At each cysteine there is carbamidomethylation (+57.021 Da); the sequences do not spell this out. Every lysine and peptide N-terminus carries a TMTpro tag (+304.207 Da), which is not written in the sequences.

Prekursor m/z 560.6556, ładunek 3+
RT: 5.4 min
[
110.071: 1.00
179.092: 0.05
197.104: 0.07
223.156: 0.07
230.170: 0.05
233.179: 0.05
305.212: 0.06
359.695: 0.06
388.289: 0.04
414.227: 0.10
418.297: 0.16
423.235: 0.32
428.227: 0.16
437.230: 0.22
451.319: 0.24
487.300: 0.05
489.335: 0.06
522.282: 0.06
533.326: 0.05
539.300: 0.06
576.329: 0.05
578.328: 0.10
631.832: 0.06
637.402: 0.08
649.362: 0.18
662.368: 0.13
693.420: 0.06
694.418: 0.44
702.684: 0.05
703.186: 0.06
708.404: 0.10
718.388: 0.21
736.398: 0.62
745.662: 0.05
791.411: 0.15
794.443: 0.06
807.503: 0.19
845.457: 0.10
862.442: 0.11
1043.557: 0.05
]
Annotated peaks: 451.319 = y1 | 637.402 = y2 | 694.418 = y3 | 807.503 = y4 | 631.832 = y8^2+ | 418.297 = b1 | 578.328 = b2 | 649.362 = b3 | 736.398 = b4 | 437.230 = b5^2+ | 1043.557 = b7 | 522.282 = b7^2+ | 718.388 = b4-H2O | 428.227 = b5-H2O^2+ | 708.404 = a4 | 110.071 = immonium H | 305.212 = whole tag
Candidate peptides: {"ICASHIGWK": "99%"}
Mass error: -1.5 ppm
Bond coverage: 8 of 8
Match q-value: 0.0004
Taxon: Homo sapiens
Neutral mass: 1678.945 Da
Order not shown by the fragments: none

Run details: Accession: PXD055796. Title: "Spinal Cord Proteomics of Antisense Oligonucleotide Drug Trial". Source organism: Homo sapiens. Recorded for this sample: run type: fraction series; material: spinal cord tissue; extract: high-pH reversed-phase peptide fraction; fraction: 28. The peptides come from proteins digested with trypsin. Note that the data were acquired on Orbitrap Astral with HCD fragmentation.